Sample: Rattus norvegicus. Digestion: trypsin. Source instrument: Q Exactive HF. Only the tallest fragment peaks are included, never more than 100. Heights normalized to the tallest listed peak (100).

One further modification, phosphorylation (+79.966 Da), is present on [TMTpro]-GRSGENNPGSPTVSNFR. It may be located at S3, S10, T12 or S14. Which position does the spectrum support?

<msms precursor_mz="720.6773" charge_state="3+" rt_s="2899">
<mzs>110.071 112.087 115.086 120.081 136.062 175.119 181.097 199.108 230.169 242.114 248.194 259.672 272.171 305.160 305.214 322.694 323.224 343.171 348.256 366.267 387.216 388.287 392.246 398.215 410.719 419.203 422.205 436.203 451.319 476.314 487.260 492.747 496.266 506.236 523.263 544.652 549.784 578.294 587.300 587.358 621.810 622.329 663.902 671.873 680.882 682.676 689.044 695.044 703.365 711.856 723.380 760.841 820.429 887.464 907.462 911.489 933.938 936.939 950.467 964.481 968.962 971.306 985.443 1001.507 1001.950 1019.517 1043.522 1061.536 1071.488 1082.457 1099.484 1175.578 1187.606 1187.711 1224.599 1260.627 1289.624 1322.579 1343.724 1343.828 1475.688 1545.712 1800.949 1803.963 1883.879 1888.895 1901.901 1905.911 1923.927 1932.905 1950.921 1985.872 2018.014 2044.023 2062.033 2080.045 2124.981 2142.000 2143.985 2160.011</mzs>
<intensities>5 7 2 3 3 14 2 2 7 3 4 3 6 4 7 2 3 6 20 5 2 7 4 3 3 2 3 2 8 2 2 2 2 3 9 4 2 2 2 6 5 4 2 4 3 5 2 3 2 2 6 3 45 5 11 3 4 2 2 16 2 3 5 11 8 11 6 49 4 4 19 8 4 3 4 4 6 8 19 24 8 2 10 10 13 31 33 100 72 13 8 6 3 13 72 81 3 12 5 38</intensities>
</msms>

The modification is assigned to S3: [TMTpro]-GRS[Phospho]GENNPGSPTVSNFR. For y9 at 964.481, y10 at 1061.536 and b7 at 1099.484, S3 gives a match and placement on S10 gives none. Ion evidence (y7 at 820.429, y10 at 1061.536 and b7 at 1099.484) fits S3, not T12. The ions y7 at 820.429, y10 at 1061.536 and b7 at 1099.484 fit S3 and not S14.

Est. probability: 99%
Annotated peaks: 112.087 Imm-R-NH3, 120.081 Imm-F, 175.119 y1, 242.114 int(PGS), 259.672 b2²⁺, 305.160 y2-NH3, 305.214 intact tag, 322.694 b4-H3PO4²⁺, 343.171 b3²⁺, 387.216 b5-H3PO4²⁺, 410.719 y7²⁺, 419.203 y3-NH3, 436.203 b5²⁺, 506.236 y4-NH3, 523.263 y4, 549.784 b8-H3PO4²⁺, 578.294 b9-H3PO4²⁺, 587.358 b3-H3PO4, 621.810 b10-H3PO4²⁺, 622.329 y5, 723.380 y6, 760.841 b12-H2O²⁺, 820.429 y7, 887.464 b6-H3PO4, 907.462 y8, 964.481 y9, 985.443 b6, 1001.507 b7-H3PO4, 1043.522 y10-H2O, 1061.536 y10, 1071.488 a7, 1082.457 b7-NH3, 1099.484 b7, 1175.578 y11, 1289.624 y12, 1322.579 b10-H2O, 1475.688 y14, 2160.011 precursor